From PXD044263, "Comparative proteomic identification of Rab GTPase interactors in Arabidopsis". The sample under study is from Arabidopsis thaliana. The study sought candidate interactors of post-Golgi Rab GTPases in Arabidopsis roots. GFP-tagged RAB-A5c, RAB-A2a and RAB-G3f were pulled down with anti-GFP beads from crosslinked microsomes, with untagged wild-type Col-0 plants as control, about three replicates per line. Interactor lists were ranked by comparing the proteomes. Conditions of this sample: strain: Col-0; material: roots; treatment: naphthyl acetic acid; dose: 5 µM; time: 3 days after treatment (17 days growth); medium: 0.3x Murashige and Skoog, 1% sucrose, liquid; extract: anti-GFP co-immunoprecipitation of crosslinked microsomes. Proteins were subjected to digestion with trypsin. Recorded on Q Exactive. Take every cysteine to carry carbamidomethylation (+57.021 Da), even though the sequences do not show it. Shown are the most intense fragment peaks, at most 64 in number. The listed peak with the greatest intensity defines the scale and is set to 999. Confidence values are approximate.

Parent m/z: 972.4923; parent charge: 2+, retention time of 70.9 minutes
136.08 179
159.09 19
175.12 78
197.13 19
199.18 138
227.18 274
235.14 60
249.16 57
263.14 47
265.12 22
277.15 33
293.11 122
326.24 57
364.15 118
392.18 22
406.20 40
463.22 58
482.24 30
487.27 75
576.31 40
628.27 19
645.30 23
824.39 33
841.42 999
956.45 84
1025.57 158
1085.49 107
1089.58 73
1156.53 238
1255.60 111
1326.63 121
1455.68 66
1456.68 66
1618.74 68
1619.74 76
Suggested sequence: ILVYEAVAEDPVYSGYR
Confidence in the match: near certain
Matched intensity: 87%; Cleavages seen: 12 of 16; Measured neutral mass: 1942.970 Da; Residues whose order the peaks leave open: P11-V12, S14-Y16
Peak assignments: imm. Y (136.08), y1 (175.12), internal PV (197.13), a2 (199.18), b2 (227.18), internal VY-CO (235.14), internal VY (263.14), internal YE-CO (265.12), internal YE (293.11), b3 (326.24), internal YEA (364.15), internal VYE (392.18), internal VYEA (463.22), y4 (482.24), y5-NH3 (628.27), y5 (645.30), y7-NH3 (824.39), y7 (841.42), y8 (956.45), y9 (1085.49), y10 (1156.53), y11 (1255.60), y12 (1326.63), y13 (1455.68), y13 13C (1456.68), y14 (1618.74), y14 13C (1619.74)